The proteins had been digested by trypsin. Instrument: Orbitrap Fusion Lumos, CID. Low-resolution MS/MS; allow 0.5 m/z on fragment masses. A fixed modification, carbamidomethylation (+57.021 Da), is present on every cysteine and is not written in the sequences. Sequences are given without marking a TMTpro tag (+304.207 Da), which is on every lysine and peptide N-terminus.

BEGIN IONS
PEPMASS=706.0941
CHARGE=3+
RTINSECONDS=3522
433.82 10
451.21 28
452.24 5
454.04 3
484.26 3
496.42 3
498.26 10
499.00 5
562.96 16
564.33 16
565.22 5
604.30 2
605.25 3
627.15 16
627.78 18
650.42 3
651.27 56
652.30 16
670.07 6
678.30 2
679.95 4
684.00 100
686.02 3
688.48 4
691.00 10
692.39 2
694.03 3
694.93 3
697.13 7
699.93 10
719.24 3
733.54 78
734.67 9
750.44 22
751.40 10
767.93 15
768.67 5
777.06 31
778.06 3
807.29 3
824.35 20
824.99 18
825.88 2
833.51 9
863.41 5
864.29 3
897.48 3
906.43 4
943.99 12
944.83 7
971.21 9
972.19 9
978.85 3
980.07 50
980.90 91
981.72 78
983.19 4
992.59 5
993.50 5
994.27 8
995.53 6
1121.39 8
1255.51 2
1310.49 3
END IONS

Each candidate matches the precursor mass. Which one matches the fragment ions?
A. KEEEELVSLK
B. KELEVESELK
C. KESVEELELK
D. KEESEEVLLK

A, peptide KEEEELVSLK. Count of matched b and y ions: 17 for A, 7 for B, 6 for C and 8 for D.

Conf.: 99%
Fragment assignments:
  433.82 b2++
  451.21 y1+
  452.24 y1+ isotope
  498.26 b3++
  562.96 b4++
  564.33 y2+
  565.22 y2+ isotope
  627.78 b5++
  651.27 y3+
  652.30 y3+ isotope
  684.00 b6++
  733.54 b7++
  750.44 y4+
  751.40 y4+ isotope
  767.93 b8-H2O++
  777.06 b8++
  824.35 b9-H2O++
  833.51 b9++
  863.41 y5+
  864.29 y5+ isotope
  992.59 y6+
  995.53 b3+